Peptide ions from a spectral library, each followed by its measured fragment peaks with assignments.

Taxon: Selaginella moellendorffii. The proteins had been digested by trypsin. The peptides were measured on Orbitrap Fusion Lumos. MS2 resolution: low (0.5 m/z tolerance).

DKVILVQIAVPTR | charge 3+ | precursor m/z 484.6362
269.0, int 5
272.2, int 5
329.0, int 17 = y6++
334.9, int 10 = b6++
370.6, int 5
373.3, int 80 = y3
378.6, int 11
383.9, int 18 = y7-H2O++
385.2, int 7
392.7, int 16 = y7++
399.1, int 47 = b7++
425.2, int 5
430.8, int 5
437.8, int 5
441.5, int 19
454.3, int 9 = y4-H2O
455.5, int 81 = b8++
456.4, int 13
459.8, int 6
463.4, int 7
464.1, int 7
466.3, int 16
467.3, int 13
468.7, int 7
469.7, int 7
472.4, int 79 = y4
473.4, int 16 = y4 iso1
474.6, int 26
475.5, int 56
476.3, int 15
477.4, int 10
478.5, int 12
491.2, int 18 = b9++
498.6, int 6
526.5, int 6 = y5-NH3
527.4, int 6
532.0, int 12
540.6, int 100 = b10++
541.5, int 5
543.4, int 71 = y5
544.4, int 22 = y5 iso1
569.5, int 12 = b5
592.0, int 7
596.0, int 4
603.9, int 5
608.5, int 4
612.8, int 6
623.7, int 4
656.6, int 42 = y6
657.5, int 8 = y6 iso1
666.6, int 5
668.6, int 33 = b6
669.6, int 8 = b6 iso1
737.6, int 4
739.6, int 5
755.7, int 15
756.7, int 7
757.7, int 4
796.7, int 34 = b7
797.7, int 18 = b7 iso1
867.9, int 5
909.8, int 13
980.8, int 9 = b9
981.9, int 6 = b9 iso1
Probability correct: 0.99

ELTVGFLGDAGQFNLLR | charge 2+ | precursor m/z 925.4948
515.5, int 18 = y4
629.6, int 38 = b6-H2O
662.7, int 18 = y5
705.3, int 14
742.7, int 17 = b7-H2O
754.0, int 16
754.8, int 21
760.6, int 13 = b7
763.5, int 17
796.2, int 15
799.6, int 26 = b8-H2O
801.0, int 35
803.2, int 14
804.8, int 47 = y15++
807.5, int 13
808.6, int 18
832.2, int 21
840.3, int 27
847.8, int 28 = y7
848.7, int 24
850.9, int 13
859.3, int 14
879.6, int 13
881.0, int 16
881.7, int 19
886.2, int 15
889.5, int 26
899.8, int 19
901.5, int 17
902.6, int 21
904.7, int 17
906.6, int 21
907.7, int 57
908.5, int 37
909.4, int 31
910.6, int 37
912.0, int 16
913.5, int 40
914.5, int 30
917.5, int 17
918.9, int 16 = y8
951.6, int 14
962.0, int 24
968.1, int 13
978.2, int 18
986.9, int 42
992.6, int 17
1019.6, int 27
1033.8, int 17 = y9
1069.6, int 18
1090.8, int 100 = y10
1091.9, int 67 = y10 iso1
1092.8, int 17
1119.0, int 14
1125.1, int 14
1177.1, int 16
1183.6, int 15
1200.1, int 22
1201.2, int 25
1203.9, int 22 = y11
1205.0, int 35
1351.2, int 17
1408.0, int 33 = y13
1409.2, int 27 = y13 iso1
Probability correct: 0.99

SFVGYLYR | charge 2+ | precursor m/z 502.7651
207.2, int 18 = a2
219.2, int 8
235.1, int 24 = b2
247.2, int 11
289.3, int 5
318.2, int 7
334.3, int 22 = b3
338.3, int 9 = y2
373.3, int 5 = b4-H2O
385.8, int 22 = y6++
391.3, int 9 = b4
419.3, int 5
446.0, int 5
446.9, int 9
451.4, int 14 = y3
459.6, int 5
472.2, int 5
475.5, int 5
477.2, int 6
479.5, int 7
481.7, int 11
482.6, int 6
483.4, int 6
484.5, int 6
485.6, int 13
486.8, int 21
487.7, int 6
490.1, int 6
491.1, int 23
491.8, int 13
493.2, int 33
494.1, int 46 = precursor-H2O++
496.4, int 9
539.1, int 5
554.4, int 10 = b5
555.5, int 5 = b5 iso1
581.0, int 5
587.9, int 6
592.8, int 6
603.8, int 5
614.5, int 19 = y4
615.7, int 10 = y4 iso1
619.6, int 5
621.4, int 6
631.6, int 5
639.6, int 5
667.6, int 10 = b6
668.7, int 5 = b6 iso1
671.5, int 79 = y5
672.5, int 26 = y5 iso1
679.6, int 6
686.6, int 20
687.6, int 10
708.5, int 9
718.7, int 5
757.6, int 52
758.6, int 27
759.7, int 10
770.6, int 100 = y6
771.6, int 36 = y6 iso1
777.6, int 12
778.7, int 8
821.6, int 16
830.7, int 5
Probability correct: 0.99